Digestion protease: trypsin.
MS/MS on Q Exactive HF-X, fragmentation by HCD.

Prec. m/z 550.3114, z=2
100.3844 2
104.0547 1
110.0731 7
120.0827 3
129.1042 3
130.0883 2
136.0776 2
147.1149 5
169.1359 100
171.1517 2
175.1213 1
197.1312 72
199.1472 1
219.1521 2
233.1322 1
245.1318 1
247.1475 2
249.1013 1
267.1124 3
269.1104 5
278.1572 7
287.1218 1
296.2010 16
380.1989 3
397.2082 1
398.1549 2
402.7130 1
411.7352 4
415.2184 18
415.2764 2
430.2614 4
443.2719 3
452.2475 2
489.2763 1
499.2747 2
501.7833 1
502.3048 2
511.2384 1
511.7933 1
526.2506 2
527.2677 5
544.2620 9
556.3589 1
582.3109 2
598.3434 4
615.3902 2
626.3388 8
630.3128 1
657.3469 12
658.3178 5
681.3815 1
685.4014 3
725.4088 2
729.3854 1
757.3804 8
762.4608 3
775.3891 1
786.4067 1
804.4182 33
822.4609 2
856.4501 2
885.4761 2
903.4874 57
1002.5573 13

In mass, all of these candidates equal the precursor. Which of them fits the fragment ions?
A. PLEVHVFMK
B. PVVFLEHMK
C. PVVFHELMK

The peptide is PVVFLEHMK (B).

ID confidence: firm
Peak assignments: 147.1149 (y1) | 278.1572 (y2) | 415.2184 (y3) | 544.2620 (y4) | 657.3469 (y5) | 804.4182 (y6) | 402.7130 (y6²⁺) | 903.4874 (y7) | 452.2475 (y7²⁺) | 1002.5573 (y8) | 501.7833 (y8²⁺) | 197.1312 (b2) | 296.2010 (b3) | 443.2719 (b4) | 556.3589 (b5) | 685.4014 (b6) | 822.4609 (b7) | 411.7352 (b7²⁺) | 129.1042 (y1-H2O) | 130.0883 (y1-NH3) | 397.2082 (y3-H2O) | 526.2506 (y4-H2O) | 786.4067 (y6-H2O) | 885.4761 (y7-H2O) | 169.1359 (a2) | 415.2764 (a4) | 171.1517 (int. VV-CO) | 199.1472 (int. VV) | 219.1521 (int. VF-CO) | 247.1475 (int. VF) | 249.1013 (int. EH-H2O) | 267.1124 (int. EH) | 269.1104 (int. HM) | 380.1989 (int. LEH) | 398.1549 (int. EHM) | 489.2763 (int. VFLE) | 511.2384 (int. LEHM) | 527.2677 (int. FLEH) | 104.0547 (imm. M) | 110.0731 (imm. H) | 120.0827 (imm. F)